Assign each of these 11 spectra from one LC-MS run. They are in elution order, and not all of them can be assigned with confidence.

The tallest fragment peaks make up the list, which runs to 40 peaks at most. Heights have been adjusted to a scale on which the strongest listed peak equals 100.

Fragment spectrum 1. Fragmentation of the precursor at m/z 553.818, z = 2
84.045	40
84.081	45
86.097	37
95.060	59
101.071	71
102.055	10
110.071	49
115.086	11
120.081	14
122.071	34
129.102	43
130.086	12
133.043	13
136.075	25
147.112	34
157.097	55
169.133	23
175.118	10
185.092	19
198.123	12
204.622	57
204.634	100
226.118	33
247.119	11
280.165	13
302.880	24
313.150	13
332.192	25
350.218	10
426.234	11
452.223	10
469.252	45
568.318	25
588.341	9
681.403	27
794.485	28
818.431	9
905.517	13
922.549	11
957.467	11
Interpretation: SPQLLVHNAK
Match confidence: 75%
Also possible: n/a
Labelled peaks:
mz,ion
84.045,imm(Q-NH3)
84.081,imm(K-NH3)
86.097,imm(L/I)
101.071,imm(Q)
110.071,imm(H)
129.102,y1-H2O
130.086,y1-NH3
147.112,y1
157.097,a2
185.092,b2
313.150,b3
332.192,y3
350.218,internal-LVH
426.234,b4
452.223,y4-NH3
469.252,y4
568.318,y5
681.403,y6
794.485,y7
905.517,y8-NH3
922.549,y8

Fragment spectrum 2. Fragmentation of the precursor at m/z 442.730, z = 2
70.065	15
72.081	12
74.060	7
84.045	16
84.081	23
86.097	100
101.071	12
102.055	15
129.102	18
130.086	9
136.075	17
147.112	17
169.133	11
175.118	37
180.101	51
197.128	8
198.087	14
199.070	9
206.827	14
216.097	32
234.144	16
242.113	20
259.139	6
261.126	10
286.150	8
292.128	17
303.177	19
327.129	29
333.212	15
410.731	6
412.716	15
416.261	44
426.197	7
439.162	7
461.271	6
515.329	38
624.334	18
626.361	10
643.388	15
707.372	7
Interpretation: LM[Oxidation]YQVSK
Match confidence: 99%
Also possible: n/a
Labelled peaks:
mz,ion
72.081,imm(V)
84.045,imm(Q-NH3)
84.081,imm(K-NH3)
86.097,imm(L/I)
101.071,imm(Q)
129.102,y1-H2O
130.086,y1-NH3
136.075,imm(Y)
147.112,y1
197.128,b2-CH4SO
234.144,y2
261.126,b2
333.212,y3
410.731,parent-CH4SO(2+)
439.162,internal-M[Oxidation]YQ
461.271,y4
624.334,y5
707.372,y6-CH4SO

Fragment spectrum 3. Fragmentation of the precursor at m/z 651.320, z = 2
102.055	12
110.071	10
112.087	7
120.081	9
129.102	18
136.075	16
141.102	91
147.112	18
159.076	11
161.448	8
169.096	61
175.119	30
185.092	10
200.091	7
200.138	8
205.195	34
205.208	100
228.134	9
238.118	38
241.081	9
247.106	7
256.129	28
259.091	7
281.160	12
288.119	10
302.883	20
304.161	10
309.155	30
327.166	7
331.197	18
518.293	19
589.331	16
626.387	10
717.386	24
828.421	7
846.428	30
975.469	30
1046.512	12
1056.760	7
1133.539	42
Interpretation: [Delta:H(2)C(2)]-AASAEEQATIER
Match confidence: 85%
Also possible: n/a
Labelled peaks:
mz,ion
102.055,imm(E)
112.087,imm(R-NH3)
141.102,a2
159.076,internal-AS
169.096,b2
175.119,y1
228.134,a3
238.118,b3-H2O
241.081,internal-EE-H2O
256.129,b3
259.091,internal-EE
288.119,internal-SAE
304.161,y2
309.155,b4-H2O
327.166,b4
518.293,y4
589.331,y5
717.386,y6
828.421,y7-H2O
846.428,y7
975.469,y8
1046.512,y9
1133.539,y10

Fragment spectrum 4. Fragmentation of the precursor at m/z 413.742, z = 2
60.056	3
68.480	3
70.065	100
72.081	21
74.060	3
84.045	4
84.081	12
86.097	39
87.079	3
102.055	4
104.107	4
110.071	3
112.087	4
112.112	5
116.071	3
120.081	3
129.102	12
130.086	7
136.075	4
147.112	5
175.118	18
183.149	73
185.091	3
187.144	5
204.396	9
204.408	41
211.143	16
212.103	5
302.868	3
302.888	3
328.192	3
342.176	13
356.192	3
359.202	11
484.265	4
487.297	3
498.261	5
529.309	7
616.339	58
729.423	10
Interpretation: [Delta:H(2)C(2)]-TGIGLPSR
Match confidence: 30%
Also possible: n/a
Labelled peaks:
mz,ion
70.065,imm(P)
74.060,imm(T)
86.097,imm(L/I)
112.087,imm(R-NH3)
175.118,y1
185.091,b2
342.176,y3-NH3
359.202,y3
529.309,y5

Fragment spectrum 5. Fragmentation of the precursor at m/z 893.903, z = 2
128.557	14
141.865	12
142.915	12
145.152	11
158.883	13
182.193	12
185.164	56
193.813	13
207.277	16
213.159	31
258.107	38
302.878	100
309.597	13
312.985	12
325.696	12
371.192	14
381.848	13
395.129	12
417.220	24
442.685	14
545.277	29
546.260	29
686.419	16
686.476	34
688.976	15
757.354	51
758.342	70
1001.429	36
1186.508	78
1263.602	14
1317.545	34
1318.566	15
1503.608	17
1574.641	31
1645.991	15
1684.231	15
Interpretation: LVAGEMGQNEPDQ[Deamidated]GGQR
Match confidence: 60%
Also possible: LVAGEMGQN[Deamidated]EPDQGGQR (prob. 30%)
The site of the modification is ambiguous.
Labelled peaks, taking the likeliest candidate:
mz,ion
185.164,a2
213.159,b2
258.107,internal-AGE
417.220,y4
546.260,y5
758.342,y7
1001.429,y9
1186.508,y11
1317.545,y12
1503.608,y14
1574.641,y15

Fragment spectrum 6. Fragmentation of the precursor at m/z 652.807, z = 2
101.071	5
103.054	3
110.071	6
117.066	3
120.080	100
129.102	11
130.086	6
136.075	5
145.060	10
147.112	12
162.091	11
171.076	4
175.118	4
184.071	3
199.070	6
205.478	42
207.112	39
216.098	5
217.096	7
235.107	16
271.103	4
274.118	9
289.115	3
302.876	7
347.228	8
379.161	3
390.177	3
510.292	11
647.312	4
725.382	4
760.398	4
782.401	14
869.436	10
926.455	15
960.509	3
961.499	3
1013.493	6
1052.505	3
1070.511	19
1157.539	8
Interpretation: FSGSGSGSQYSLK
Match confidence: 75%
Also possible: n/a
Labelled peaks:
mz,ion
101.071,imm(Q)
117.066,internal-SG-CO
120.080,imm(F)
129.102,y1-H2O
130.086,y1-NH3
136.075,imm(Y)
145.060,internal-SG
147.112,y1
207.112,a2
216.098,internal-SQ
217.096,b2-H2O
235.107,b2
274.118,b3-H2O
289.115,internal-SGSG
347.228,y3
379.161,b4
510.292,y4
725.382,y6
782.401,y7
869.436,y8
926.455,y9
1013.493,y10
1052.505,y11-H2O
1070.511,y11
1157.539,y12

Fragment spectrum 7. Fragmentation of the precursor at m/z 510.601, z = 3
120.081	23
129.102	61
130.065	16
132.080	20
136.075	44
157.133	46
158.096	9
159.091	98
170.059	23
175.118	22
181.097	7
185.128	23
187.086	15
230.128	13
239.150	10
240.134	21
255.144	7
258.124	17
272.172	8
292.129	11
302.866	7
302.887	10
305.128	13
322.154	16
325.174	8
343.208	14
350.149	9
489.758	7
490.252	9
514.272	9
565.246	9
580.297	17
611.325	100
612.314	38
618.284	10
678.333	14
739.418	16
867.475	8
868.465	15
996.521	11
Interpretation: LAWYQQ[Deamidated]KPGNAPR
Match confidence: 55%
Also possible: LAWYQ[Deamidated]QKPGNAPR (prob. 40%)
The site of the modification is ambiguous.
Labelled peaks, taking the likeliest candidate:
mz,ion
136.075,imm(Y)
157.133,a2
159.091,imm(W)
175.118,y1
185.128,b2
230.128,internal-AW-CO
255.144,y2-NH3
258.124,internal-AW
272.172,y2
292.129,internal-YQ
322.154,internal-WY-CO
343.208,y3
350.149,internal-WY
490.252,y9-NH3(2+)
514.272,y5
580.297,y10(2+)
611.325,y6
678.333,b12(2+)
739.418,y7
868.465,y8
996.521,y9

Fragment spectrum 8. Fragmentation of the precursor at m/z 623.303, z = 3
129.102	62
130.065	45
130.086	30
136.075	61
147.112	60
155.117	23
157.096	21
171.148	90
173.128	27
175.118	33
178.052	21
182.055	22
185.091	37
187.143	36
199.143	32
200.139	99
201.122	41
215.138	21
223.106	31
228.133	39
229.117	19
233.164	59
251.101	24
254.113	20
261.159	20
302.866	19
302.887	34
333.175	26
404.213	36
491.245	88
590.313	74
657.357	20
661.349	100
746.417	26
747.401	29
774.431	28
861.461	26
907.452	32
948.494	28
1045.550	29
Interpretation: NIMM[Oxidation]TQSPSSLAVSAGEK picked at isotope +1
Match confidence: 65%
Also possible: NIM[Oxidation]MTQSPSSLAVSAGEK picked at isotope +1 (prob. 35%)
The site of the modification is ambiguous.
Labelled peaks, taking the likeliest candidate:
mz,ion
129.102,y1-H2O
130.086,y1-NH3
147.112,y1
157.096,internal-SP-CO
173.128,internal-SL-CO
185.091,internal-SP
200.139,a2
201.122,internal-SL
228.133,b2
333.175,y3
404.213,y4
491.245,y5
590.313,y6
661.349,y7
774.431,y8
861.461,y9
948.494,y10
1045.550,y11

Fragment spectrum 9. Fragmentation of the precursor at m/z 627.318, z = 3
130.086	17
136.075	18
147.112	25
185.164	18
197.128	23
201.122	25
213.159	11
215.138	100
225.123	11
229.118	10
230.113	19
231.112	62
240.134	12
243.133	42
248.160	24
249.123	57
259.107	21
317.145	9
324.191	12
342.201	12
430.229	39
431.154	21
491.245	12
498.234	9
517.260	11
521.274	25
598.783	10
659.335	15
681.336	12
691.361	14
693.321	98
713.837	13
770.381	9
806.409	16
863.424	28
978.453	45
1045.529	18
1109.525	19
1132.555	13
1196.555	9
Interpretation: no reliable match

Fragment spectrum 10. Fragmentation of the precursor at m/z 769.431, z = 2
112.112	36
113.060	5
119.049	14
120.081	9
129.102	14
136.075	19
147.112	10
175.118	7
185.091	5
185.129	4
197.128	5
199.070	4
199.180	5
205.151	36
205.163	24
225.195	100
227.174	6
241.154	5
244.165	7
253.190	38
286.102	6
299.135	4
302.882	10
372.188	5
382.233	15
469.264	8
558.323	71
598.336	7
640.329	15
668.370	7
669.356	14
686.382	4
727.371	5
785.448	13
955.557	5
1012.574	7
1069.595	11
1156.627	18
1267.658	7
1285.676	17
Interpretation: [Delta:H(2)C(2)]-LLESGGGLVQPGGSLK
Match confidence: 85%
Also possible: n/a
Labelled peaks:
mz,ion
112.112,a1
129.102,y1-H2O
147.112,y1
225.195,a2
253.190,b2
299.135,internal-PGGS
382.233,b3
469.264,b4
558.323,y6
640.329,b7
668.370,y7-H2O
669.356,y7-NH3
686.382,y7
785.448,y8
955.557,y10
1012.574,y11
1069.595,y12
1156.627,y13
1267.658,y14-H2O
1285.676,y14

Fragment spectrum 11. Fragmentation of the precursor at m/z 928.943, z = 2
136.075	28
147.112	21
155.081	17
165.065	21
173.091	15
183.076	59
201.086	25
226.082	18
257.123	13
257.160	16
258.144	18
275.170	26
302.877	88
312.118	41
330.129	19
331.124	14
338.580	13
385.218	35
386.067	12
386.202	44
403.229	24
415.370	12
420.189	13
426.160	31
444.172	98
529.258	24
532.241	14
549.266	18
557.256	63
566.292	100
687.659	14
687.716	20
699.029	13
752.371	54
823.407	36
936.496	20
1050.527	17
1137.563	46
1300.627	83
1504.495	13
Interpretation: [Acetyl]-ASENIYSNLAWYQQK
Match confidence: 90%
Also possible: n/a
Labelled peaks:
mz,ion
136.075,imm(Y)
147.112,y1
173.091,a2
183.076,b2-H2O
201.086,b2
257.123,internal-QQ
257.160,y2-H2O
258.144,y2-NH3
275.170,y2
312.118,b3-H2O
330.129,b3
331.124,internal-SEN
385.218,y3-H2O
386.202,y3-NH3
403.229,y3
420.189,internal-YQQ
426.160,b4-H2O
444.172,b4
529.258,a5
549.266,y4-NH3
557.256,b5
566.292,y4
752.371,y5
823.407,y6
936.496,y7
1050.527,y8
1137.563,y9
1300.627,y10

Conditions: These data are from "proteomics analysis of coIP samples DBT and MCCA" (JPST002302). The sample was sourced from Mus musculus. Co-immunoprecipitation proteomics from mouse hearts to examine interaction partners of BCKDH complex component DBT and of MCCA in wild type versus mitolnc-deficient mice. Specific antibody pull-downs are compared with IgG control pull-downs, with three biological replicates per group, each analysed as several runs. Recorded for this sample: genotype: wild type; treatment: IgG control pull-down. The protease used was trypsin. Acquisition details: instrument Q Exactive, fragmentation HCD.